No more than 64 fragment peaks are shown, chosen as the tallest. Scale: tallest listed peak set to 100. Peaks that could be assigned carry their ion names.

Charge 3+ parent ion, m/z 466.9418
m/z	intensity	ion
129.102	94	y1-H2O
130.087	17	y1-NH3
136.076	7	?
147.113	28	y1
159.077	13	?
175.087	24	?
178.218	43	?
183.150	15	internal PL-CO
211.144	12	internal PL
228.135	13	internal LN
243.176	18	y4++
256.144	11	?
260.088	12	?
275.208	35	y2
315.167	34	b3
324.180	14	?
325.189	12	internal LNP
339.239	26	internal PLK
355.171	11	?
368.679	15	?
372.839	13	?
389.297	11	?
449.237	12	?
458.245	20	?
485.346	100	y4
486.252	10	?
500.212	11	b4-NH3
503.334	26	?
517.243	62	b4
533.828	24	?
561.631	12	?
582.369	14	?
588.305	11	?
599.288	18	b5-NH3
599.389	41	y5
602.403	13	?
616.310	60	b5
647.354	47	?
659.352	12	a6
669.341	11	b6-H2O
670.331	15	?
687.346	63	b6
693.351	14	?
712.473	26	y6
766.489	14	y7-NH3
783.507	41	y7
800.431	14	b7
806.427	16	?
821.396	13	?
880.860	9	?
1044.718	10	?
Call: KGEW[+15.9949]VALNPLKK
Reliability: probable
Calculated mass: 1397.8031 Da | Share of listed intensity explained: 64% | Bond coverage: 8 of 11 | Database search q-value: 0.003 | Measured neutral mass: 1397.804 Da | Order taken from the database: K1-E3, P9-L10

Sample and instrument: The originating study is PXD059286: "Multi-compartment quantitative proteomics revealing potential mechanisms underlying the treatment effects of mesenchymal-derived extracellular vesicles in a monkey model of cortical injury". The analysed material came from Macaca mulatta. Conditions of this sample: material: depleted plasma; health: cortical injury of primary motor cortex; time: 14 days after injury (before second infusion). Enzymatic digestion was performed using trypsin. Measured on Orbitrap Fusion Lumos (HCD).